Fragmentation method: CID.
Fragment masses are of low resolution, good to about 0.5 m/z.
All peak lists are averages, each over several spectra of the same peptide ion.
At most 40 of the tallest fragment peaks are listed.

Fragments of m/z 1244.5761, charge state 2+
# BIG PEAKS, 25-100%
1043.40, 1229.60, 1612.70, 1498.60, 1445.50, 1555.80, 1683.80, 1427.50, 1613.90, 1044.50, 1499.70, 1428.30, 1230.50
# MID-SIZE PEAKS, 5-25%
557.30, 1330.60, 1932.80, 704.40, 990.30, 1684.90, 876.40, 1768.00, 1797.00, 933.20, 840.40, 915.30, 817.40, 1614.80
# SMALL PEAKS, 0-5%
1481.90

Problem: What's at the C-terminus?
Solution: Arginine (R)

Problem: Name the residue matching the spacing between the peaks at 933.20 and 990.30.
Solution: They sit 57.10 apart, and that matches glycine (G) (residue mass 57.02).

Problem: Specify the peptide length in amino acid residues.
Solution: It contains 23 residues.

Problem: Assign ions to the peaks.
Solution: y9 at 1043.40, y10 at 1229.60, y15 at 1612.70, y13 at 1498.60, b14 at 1445.50, y14 at 1555.80, y16 at 1683.80, b14-H2O at 1427.50, y9 13C at 1044.50, y13 13C at 1499.70, b14-H2O 13C at 1428.30, y10 13C at 1230.50, y5 at 557.30, y11 at 1330.60, y6 at 704.40, b10 at 990.30, y16 13C at 1684.90, b8 at 876.40, y17 at 1797.00, b9 at 933.20, b9-H2O at 915.30, y7 at 817.40, y13-NH3 at 1481.90

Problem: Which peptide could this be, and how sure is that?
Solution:
1) SDC(+57.02)EAELAGGPATWPEIFGPDIR, probability 99%

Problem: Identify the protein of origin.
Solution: High-affinity glucose transporter ght5 (ght5, P78831), residues 241 to 263.

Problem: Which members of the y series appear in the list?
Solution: y5, y6, y7, y9, y10, y11, y13, y14, y15, y16 and y17.

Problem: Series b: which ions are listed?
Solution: b8, b9, b10 and b14.

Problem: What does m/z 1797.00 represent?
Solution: The peak at m/z 1797.00 is y17: the last 17 residues (LAGGPATWPEIFGPDIR), charge 1+.